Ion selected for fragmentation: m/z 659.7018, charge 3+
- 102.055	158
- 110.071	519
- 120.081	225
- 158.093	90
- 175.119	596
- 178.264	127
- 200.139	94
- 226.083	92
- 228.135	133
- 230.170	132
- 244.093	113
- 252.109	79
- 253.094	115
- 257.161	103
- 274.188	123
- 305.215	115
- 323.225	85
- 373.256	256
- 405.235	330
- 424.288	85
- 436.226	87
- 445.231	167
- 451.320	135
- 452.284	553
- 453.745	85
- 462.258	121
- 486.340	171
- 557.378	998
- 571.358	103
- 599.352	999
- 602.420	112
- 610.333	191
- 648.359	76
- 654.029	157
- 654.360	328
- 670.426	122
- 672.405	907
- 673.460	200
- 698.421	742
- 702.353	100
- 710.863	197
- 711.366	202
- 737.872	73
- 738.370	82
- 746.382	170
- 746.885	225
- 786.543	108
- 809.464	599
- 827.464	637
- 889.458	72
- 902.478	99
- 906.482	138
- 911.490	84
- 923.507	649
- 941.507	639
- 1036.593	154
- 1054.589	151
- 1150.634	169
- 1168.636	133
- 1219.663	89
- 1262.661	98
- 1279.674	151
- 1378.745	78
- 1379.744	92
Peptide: [+304.2071]-FFVENLNHDAIVVR (high, 99%)
Mods: a TMTpro tag on the N-terminus; Calculated monoisotopic mass: 1976.0804 Da; Matched intensity: 88%; Protein: Proteasome activator complex subunit 4 (Psme4, Q5SSW2); Taxon: Mus musculus; Order not shown by the fragments: none
Peak annotations:
  102.06 imm. E
  110.07 imm. H
  120.08 imm. F
  158.09 y1-17
  175.12 y1
  200.14 int(NL-28)
  226.08 int(EN-18)
  228.14 int(NL)
  244.09 int(EN)
  252.11 int(NH)
  253.09 int(HD)
  257.16 y2-17
  274.19 y2
  305.22 whole tag
  373.26 y3
  405.24 y7^2+
  424.29 a1
  452.28 b1
  453.75 y8-17^2+
  462.26 y8^2+
  486.34 y4
  557.38 y5
  571.36 a2
  599.35 b2
  654.03 prec-17^3+
  654.36 prec-17^3+ 13C
  670.43 a3
  672.41 y6
  698.42 b3
  702.35 b9-17^2+
  710.86 b9^2+
  711.37 b9^2+ 13C
  737.87 b10-17^2+
  738.37 b10-17^2+ 13C
  746.38 b10^2+
  746.89 b10^2+ 13C
  809.46 y7
  827.46 b4
  906.48 y8-17
  923.51 y8
  941.51 b5
  1036.59 y9
  1054.59 b6
  1150.63 y10
  1168.64 b7
  1262.66 y11-17
  1279.67 y11
  1378.75 y12
  1379.74 y12 13C

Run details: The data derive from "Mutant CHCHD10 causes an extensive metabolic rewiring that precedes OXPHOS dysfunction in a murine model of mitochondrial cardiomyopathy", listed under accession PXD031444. The sample was obtained from Mus musculus. Recorded for this sample: material: heart. Proteins were digested with trypsin. Fragmentation by HCD; spectra measured on Orbitrap Fusion Lumos.